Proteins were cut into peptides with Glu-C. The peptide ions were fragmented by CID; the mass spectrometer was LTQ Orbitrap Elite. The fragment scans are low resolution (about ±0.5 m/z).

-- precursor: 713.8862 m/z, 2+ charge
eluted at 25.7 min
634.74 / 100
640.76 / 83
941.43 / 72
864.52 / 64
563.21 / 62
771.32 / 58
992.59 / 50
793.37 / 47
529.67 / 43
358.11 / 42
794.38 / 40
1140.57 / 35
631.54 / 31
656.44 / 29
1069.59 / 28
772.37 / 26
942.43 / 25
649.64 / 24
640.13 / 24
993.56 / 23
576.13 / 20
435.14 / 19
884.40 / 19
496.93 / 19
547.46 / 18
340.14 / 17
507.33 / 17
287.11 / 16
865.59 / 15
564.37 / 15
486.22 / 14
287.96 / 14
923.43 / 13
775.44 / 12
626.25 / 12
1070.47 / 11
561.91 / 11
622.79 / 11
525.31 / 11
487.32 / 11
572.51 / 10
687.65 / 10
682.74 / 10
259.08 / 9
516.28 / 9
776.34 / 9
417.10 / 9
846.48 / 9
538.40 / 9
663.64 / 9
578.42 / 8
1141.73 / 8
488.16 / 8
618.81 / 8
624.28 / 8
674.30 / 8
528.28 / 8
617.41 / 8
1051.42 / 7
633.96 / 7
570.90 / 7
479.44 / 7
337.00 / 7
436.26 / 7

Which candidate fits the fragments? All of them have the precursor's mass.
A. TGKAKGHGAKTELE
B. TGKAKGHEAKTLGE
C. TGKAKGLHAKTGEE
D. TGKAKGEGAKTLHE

Select C (TGKAKGLHAKTGEE). Matches among the b and y ions: 11 for A, 13 for B, 22 for C and 12 for D.

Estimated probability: 99%
What each peak is: {"259.08": "a3 or y2-H2O", "287.11": "b3", "340.14": "b4-H2O", "358.11": "b4", "417.10": "y4-H2O", "435.14": "y4", "436.26": "y4 isotope", "486.22": "b5", "496.93": "b10²⁺", "525.31": "b6-H2O", "547.46": "b11²⁺", "563.21": "y5", "564.37": "y5 isotope", "570.90": "y11²⁺", "634.74": "y12²⁺", "656.44": "b7", "771.32": "y7", "772.37": "y7 isotope", "775.44": "b8-H2O", "793.37": "b8", "846.48": "b9-H2O", "864.52": "b9", "865.59": "b9 isotope", "884.40": "y8", "923.43": "y9-H2O", "941.43": "y9", "942.43": "y9 isotope", "992.59": "b10", "993.56": "b10 isotope", "1051.42": "y10-H2O", "1069.59": "y10", "1070.47": "y10 isotope", "1140.57": "y11", "1141.73": "y11 isotope"}